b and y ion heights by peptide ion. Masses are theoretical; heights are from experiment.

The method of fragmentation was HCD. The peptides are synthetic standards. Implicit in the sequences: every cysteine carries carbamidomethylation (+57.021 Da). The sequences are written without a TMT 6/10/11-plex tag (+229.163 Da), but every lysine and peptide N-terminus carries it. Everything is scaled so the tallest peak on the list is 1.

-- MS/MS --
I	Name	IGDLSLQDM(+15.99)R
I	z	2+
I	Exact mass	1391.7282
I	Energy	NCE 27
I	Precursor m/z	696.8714
Ion m/z, relative abundance, annotation
175.119, 0.100, y1
322.154, 1.000, y2
343.254, 0.150, b1
515.303, 0.400, b3
878.440, 0.100, y7
1071.588, 0.300, b8

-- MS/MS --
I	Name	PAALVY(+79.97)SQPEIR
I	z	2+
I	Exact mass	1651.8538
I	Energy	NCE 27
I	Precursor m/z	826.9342
Ion m/z, relative abundance, annotation
175.119, 0.630, y1
288.203, 1.000, y2
398.260, 0.580, b2
469.297, 0.750, b3
514.298, 0.670, y4
582.381, 0.470, b4
642.357, 0.110, y5
681.450, 0.490, b5
729.389, 0.150, y6
924.479, 0.210, b6
972.419, 0.340, y7
1011.511, 0.090, b7
1071.487, 0.340, y8
1139.570, 0.650, b8
1184.571, 0.380, y9
1255.608, 0.270, y10
1326.645, 0.120, y11
1365.665, 0.390, b10
1478.749, 0.300, b11

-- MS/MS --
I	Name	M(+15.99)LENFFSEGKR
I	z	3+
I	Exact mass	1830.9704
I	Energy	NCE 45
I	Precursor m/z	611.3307
Ion m/z, relative abundance, annotation
175.119, 1.000, y1
295.203, 0.660, y3++
359.724, 0.120, y4++
377.206, 0.250, b1
403.240, 0.070, y5++
476.774, 0.080, y6++
490.290, 0.170, b2
550.309, 0.160, y7++
589.398, 0.350, y3
607.330, 0.280, y8++
619.332, 0.140, b3
671.851, 0.180, y9++
718.441, 0.070, y4
728.393, 0.270, y10++
733.375, 0.240, b4
805.473, 0.470, y5
952.541, 0.370, y6
1099.610, 0.180, y7
1213.653, 0.180, y8
1342.695, 0.120, y9

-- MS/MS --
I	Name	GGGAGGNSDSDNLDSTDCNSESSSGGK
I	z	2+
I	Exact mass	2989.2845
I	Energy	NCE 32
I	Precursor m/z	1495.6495
Ion m/z, relative abundance, annotation
287.192, 0.080, b1
344.213, 0.080, b2
376.276, 0.170, y1
401.235, 0.070, b3
433.297, 0.140, y2
472.272, 0.200, b4
490.319, 0.290, y3
529.293, 0.120, b5
577.351, 0.270, y4
586.315, 0.100, b6
664.383, 0.210, y5
700.358, 0.180, b7
751.415, 0.480, y6
787.390, 0.110, b8
880.457, 0.140, y7
902.417, 1.000, b9
967.489, 0.210, y8
989.449, 0.080, b10
1081.532, 0.100, y9
1104.475, 0.710, b11
1218.518, 0.100, b12
1241.563, 0.470, y10
1331.603, 0.130, b13
1356.590, 0.100, y11
1446.629, 0.460, b14
1457.638, 0.050, y12
1533.661, 0.050, b15
1544.670, 0.370, y13
1659.697, 0.050, y14
1749.736, 0.090, b17
1886.823, 0.060, y16